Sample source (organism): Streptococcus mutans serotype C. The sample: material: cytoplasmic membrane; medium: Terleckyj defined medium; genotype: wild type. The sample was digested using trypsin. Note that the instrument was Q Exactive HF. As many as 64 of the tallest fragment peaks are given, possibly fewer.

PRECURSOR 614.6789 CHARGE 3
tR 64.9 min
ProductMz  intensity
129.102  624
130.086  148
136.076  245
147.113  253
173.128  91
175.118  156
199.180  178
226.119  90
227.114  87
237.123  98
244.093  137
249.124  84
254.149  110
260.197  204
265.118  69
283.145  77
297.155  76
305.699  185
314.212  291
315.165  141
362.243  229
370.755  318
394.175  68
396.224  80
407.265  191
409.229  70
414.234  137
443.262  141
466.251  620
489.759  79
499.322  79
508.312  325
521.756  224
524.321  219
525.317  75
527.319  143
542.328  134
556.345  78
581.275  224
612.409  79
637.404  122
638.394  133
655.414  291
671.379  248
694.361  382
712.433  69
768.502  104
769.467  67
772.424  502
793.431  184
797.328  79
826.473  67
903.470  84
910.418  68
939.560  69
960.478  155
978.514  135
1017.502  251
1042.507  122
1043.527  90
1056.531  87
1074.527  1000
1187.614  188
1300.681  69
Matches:
1. KADKVLIGGGMTYTFLK (0.99)
PTMs: none
Chemical formula: C85H140N20O23S
Monoisotopic mass: 1841.0121 Da
Precursor mass error: +1.5 ppm
Share of listed intensity explained: 56%
Stretches of unproven order: K1-D3
Annotated peaks:
129.10 → y(1)-H2O
130.09 → y(1)-NH3
136.08 → Y immonium
147.11 → y(1)
237.12 → int TY-CO
249.12 → int TF
260.20 → y(2)
265.12 → int TY
297.16 → b(3)-H2O
315.17 → b(3)
407.27 → y(3)
414.23 → int ADKV
443.26 → b(4)
508.31 → y(4)
524.32 → b(5)-H2O
542.33 → b(5)
637.40 → b(6)-H2O
638.39 → b(6)-NH3
655.41 → b(6)
671.38 → y(5)
768.50 → b(7)
772.42 → y(6)
903.47 → y(7)
939.56 → b(10)
960.48 → y(8)
1017.50 → y(9)
1056.53 → y(10)-H2O
1074.53 → y(10)
1187.61 → y(11)
1300.68 → y(12)
Another precursor seems to contribute: EGLM(ox)TTIHAYTGDQMVLDGPHR (4+), giving y(1) 175.12, y(3) 409.23, y(4) 466.25, y(5) 581.28, y(6) 694.36, y(7) 793.43